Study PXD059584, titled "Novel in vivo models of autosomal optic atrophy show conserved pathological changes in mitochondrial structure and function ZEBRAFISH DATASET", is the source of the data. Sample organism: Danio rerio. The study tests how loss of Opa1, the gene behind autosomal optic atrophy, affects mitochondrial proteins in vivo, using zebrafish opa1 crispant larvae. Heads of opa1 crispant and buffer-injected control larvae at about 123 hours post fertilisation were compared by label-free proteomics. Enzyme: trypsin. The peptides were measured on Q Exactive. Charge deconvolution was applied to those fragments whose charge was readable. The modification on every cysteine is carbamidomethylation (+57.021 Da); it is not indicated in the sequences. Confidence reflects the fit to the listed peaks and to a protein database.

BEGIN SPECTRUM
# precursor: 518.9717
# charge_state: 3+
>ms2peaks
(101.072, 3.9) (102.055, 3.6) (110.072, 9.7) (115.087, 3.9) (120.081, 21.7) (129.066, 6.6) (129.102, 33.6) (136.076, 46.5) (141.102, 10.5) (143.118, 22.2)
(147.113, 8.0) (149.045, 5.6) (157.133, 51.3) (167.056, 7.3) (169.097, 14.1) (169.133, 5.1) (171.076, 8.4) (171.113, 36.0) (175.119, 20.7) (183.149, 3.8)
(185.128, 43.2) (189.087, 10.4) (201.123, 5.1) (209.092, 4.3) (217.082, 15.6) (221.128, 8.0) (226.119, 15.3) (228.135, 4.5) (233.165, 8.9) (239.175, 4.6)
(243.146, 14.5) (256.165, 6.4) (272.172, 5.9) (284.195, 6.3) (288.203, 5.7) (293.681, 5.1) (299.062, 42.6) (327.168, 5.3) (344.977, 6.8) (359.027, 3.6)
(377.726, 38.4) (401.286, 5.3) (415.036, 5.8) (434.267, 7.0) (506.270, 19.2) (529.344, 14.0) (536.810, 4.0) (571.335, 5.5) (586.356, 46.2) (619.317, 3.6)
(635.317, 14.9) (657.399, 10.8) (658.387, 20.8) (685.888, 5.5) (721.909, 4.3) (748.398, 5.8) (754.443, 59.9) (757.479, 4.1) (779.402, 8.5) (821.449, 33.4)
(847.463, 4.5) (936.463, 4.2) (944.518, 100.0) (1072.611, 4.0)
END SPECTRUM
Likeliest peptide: LAALNKPVLEYAPR
Confidence: 99%
Mods: none
Formula: C72H119N19O19
Monoisotopic mass: 1553.8930 Da
Intensity explained: 34%
Organism: Danio rerio
Precursor neutral mass: 1553.893 Da
Ion assignments: 175.119 = y1, 272.172 = y2, 506.270 = y4, 635.317 = y5, 748.398 = y6, 847.463 = y7, 944.518 = y8, 1072.611 = y9, 536.810 = y9^2, 685.888 = y12^2, 185.128 = b2, 256.165 = b3, 157.133 = a2, 102.055 = E immonium, 136.076 = Y immonium